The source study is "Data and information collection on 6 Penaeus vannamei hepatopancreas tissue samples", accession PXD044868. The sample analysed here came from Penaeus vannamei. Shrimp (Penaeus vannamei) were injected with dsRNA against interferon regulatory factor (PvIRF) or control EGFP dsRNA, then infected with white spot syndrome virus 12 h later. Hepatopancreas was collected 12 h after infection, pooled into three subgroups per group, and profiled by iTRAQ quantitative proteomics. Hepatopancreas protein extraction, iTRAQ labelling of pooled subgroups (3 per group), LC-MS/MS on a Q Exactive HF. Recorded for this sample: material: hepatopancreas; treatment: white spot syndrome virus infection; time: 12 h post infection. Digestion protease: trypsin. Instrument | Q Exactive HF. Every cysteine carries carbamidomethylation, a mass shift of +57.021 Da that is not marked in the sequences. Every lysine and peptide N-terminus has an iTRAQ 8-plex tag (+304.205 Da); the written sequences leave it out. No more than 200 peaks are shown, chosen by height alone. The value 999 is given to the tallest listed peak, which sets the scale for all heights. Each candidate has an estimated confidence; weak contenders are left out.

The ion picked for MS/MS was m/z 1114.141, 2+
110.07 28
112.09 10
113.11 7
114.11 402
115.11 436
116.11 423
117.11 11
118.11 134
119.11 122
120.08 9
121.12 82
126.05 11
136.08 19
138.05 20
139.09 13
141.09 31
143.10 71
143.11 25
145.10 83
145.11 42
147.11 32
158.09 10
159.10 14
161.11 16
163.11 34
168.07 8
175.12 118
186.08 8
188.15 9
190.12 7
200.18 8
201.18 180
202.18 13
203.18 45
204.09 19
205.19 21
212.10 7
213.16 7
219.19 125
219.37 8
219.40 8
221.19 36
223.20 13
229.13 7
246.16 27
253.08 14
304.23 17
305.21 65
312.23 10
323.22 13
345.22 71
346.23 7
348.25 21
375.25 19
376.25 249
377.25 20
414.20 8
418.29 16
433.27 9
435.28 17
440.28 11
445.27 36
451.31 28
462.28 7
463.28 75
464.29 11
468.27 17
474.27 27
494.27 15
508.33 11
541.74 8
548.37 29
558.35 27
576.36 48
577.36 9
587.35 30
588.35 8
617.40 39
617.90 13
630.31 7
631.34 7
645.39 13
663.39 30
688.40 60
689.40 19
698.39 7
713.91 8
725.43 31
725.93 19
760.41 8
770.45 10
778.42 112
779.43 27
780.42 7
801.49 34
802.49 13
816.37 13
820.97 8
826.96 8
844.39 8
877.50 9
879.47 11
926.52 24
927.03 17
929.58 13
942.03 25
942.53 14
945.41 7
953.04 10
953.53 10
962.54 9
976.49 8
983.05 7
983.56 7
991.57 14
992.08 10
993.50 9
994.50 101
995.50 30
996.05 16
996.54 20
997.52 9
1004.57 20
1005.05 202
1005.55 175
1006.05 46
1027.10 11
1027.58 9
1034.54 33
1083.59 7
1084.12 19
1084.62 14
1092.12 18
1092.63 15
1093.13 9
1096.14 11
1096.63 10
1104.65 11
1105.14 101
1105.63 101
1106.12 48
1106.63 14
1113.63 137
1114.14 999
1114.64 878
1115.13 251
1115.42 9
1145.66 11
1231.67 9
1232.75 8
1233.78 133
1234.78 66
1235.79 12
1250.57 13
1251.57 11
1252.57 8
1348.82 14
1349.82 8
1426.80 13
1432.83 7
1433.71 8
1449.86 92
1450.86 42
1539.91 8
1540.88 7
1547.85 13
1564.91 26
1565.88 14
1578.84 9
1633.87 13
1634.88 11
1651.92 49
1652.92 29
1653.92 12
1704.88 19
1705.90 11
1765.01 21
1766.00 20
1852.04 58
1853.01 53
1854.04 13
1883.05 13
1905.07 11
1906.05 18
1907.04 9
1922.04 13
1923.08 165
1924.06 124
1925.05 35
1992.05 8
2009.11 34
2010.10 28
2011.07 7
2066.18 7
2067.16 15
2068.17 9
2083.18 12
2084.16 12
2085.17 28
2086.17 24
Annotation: 112.09 immonium R-NH3, 113.11 reporter ion, 114.11 reporter ion, 115.11 reporter ion, 116.11 reporter ion, 117.11 reporter ion, 118.11 reporter ion, 119.11 reporter ion, 121.12 reporter ion, 158.09 y1-NH3, 175.12 y1, 229.13 y2-NH3, 246.16 y2, 345.22 y3, 346.23 y3 M+1, 348.25 a1, 376.25 b1, 377.25 b1 M+1, 435.28 a2, 445.27 b2-H2O, 463.28 b2, 464.29 b2 M+1, 474.27 y4, 548.37 a3, 558.35 b3-H2O, 576.36 b3, 577.36 b3 M+1, 587.35 y5, 588.35 y5 M+1, 617.40 y8++, 617.90 y8++ M+1, 645.39 b4-H2O, 663.39 b4, 688.40 y6, 689.40 y6 M+1, 713.91 b8++, 725.43 y10++, 725.93 y10++ M+1, 760.41 b5-H2O, 770.45 b9++, 778.42 b5, 779.43 b5 M+1, 780.42 b5 M+2, 801.49 y7, 802.49 y7 M+1, 820.97 b10++, 877.50 b11++, 879.47 b6, 926.52 y14++, 927.03 y14++ M+1, 942.03 b12++, 942.53 b12++ M+1, 976.49 b7-H2O, 983.05 b13-NH3++, 983.56 b13-NH3++ M+1, 991.57 b13++, 992.08 b13++ M+1, 994.50 b7, 995.50 b7 M+1, 1027.10 b14++, 1105.14 prec-H2O++, 1105.63 prec-H2O++ M+1, 1114.14 prec++, 1114.64 prec++ M+1, 1115.13 prec++ M+2, 1233.78 y8, 1234.78 y8 M+1, 1235.79 y8 M+2, 1348.82 y9, 1349.82 y9 M+1, 1426.80 b8, 1432.83 y10-NH3, 1449.86 y10, 1450.86 y10 M+1, 1539.91 b9, 1547.85 y11-NH3, 1564.91 y11, 1651.92 y12, 1652.92 y12 M+1, 1653.92 y12 M+2, 1765.01 y13, 1766.00 y13 M+1, 1852.04 y14, 1883.05 b12
Candidate: ASLSDTDKITLEVAR
Conf.: near certain, 99%
Theoretical neutral mass: 2226.2681 Da | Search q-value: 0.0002 | From protein: H(+)-transporting two-sector ATPase (C7M84_024581, A0A3R7MHZ7) | Taxon: Penaeus vannamei | Measured neutral mass: 2226.267 Da | Stretches of unproven order: none